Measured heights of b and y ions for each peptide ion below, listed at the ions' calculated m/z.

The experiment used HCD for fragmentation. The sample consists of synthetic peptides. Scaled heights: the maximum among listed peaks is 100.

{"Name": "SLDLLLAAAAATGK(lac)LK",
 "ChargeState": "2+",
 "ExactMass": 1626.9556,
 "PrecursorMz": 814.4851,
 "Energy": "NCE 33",
 "mz_array": [147.11,201.12,260.20,316.15,429.23,460.31,517.33,542.32,618.38,655.40,689.42,726.44,760.46,797.48,831.49,902.53,939.55,973.57,1086.65,1168.66,1199.74],
 "intensity_array": [34,47,18,96,53,19,42,26,36,12,42,6,49,5,63,80,8,100,77,19,25],
 "ion": ["y1","b2","y2","b3","b4","y3","y4","b5","y5","b6","y6","b7","y7","b8","y8","y9","b10","y10","y11","b13","y12"]}

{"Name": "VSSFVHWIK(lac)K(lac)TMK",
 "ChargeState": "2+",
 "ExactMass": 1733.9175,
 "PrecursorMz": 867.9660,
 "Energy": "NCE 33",
 "mz_array": [147.11,187.11,274.14,278.15,379.20,421.21,422.21,520.28,579.32,608.33,657.34,657.87,774.92,779.43,818.43,843.41,892.52,956.50,1078.60,1156.61,1215.66,1314.72,1356.73,1457.78,1548.82],
 "intensity_array": [43,17,13,35,35,25,8,10,36,42,33,8,6,56,12,34,66,28,100,31,88,17,11,6,5],
 "ion": ["y1","b2","b3","y2","y3","b4","b7²⁺","b5","y4","y8²⁺","b6","y9²⁺","y11²⁺","y5","y12²⁺","b7","y6","b8","y7","b9","y8","y9","b10","b11","y11"]}

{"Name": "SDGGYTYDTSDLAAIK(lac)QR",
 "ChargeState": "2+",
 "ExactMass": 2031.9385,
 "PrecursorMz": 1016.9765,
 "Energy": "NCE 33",
 "mz_array": [175.12,203.07,260.09,303.18,317.11,480.17,503.29,581.22,616.38,687.41,744.28,758.45,871.54,986.56,1073.59,1174.64,1289.67,1452.73,1553.78,1716.84],
 "intensity_array": [26,9,6,20,23,13,74,12,35,61,4,57,57,36,62,79,100,75,56,3],
 "ion": ["y1","b2","b3","y2","b4","b5","y3","b6","y4","y5","b7","y6","y7","y8","y9","y10","y11","y12","y13","y14"]}

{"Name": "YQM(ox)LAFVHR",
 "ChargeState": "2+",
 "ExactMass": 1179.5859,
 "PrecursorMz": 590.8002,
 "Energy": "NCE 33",
 "mz_array": [175.12,292.13,312.18,411.25,439.16,445.24,509.27,558.31,623.29,629.35,742.44,889.47,1017.53],
 "intensity_array": [100,59,37,31,22,7,6,64,4,89,94,63,7],
 "ion": ["y1","b2","y2","y3","b3","y7²⁺","y8²⁺","y4","b5","y5","y6","y7","y8"]}

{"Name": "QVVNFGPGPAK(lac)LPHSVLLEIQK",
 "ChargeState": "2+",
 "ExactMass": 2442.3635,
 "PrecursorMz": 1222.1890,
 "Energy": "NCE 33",
 "mz_array": [228.13,275.17,327.20,388.26,441.25,517.30,630.38,743.47,900.02,928.54,929.57,1163.68,1276.76,1476.88,1644.97,1799.04,1856.06],
 "intensity_array": [31,16,15,13,14,9,17,15,22,15,16,100,24,8,13,22,33],
 "ion": ["b2","y2","b3","y3","b4","y4","y5","y6","y16²⁺","y17²⁺","y8","y10","y11","y12","y14","y16","y17"]}

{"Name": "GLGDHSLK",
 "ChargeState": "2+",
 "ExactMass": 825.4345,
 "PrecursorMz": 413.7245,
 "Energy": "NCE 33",
 "mz_array": [147.11,171.11,228.13,260.20,343.16,347.23,484.29],
 "intensity_array": [63,36,7,47,10,8,100],
 "ion": ["y1","b2","b3","y2","b4","y3","y4"]}

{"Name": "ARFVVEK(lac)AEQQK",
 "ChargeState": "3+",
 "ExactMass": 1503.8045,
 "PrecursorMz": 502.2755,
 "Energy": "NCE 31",
 "mz_array": [138.09,147.11,188.11,202.12,228.15,275.17,302.16,351.70,375.21,402.22,403.23,451.76,474.28,487.28,516.27,532.27,573.35,603.31,679.86,702.39,803.43,902.51,932.47,973.55,1031.54,1102.59],
 "intensity_array": [2,36,2,1,23,28,5,1,17,25,24,3,100,4,6,42,62,94,1,55,26,15,16,4,2,1],
 "ion": ["y2²⁺","y1","b3²⁺","y3²⁺","b2","y2","y5²⁺","b6²⁺","b3","y6²⁺","y3","b7²⁺","b4","b8²⁺","y8²⁺","y4","b5","y5","b11²⁺","b6","y6","b7","y7","b8","y8","b9"]}

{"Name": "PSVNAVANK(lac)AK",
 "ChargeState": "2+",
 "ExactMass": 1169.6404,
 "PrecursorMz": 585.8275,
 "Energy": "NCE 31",
 "mz_array": [147.11,185.09,218.15,284.16,398.20,418.27,469.24,477.26,532.31,537.30,568.31,603.35,702.41,773.45,887.49,953.51,986.56,1024.54,1073.59],
 "intensity_array": [72,74,11,21,20,11,23,5,14,1,100,50,48,50,43,2,19,4,23],
 "ion": ["y1","b2","y2","b3","b4","y3","b5","b9²⁺","y4","y10²⁺","b6","y5","y6","y7","y8","b9","y9","b10","y10"]}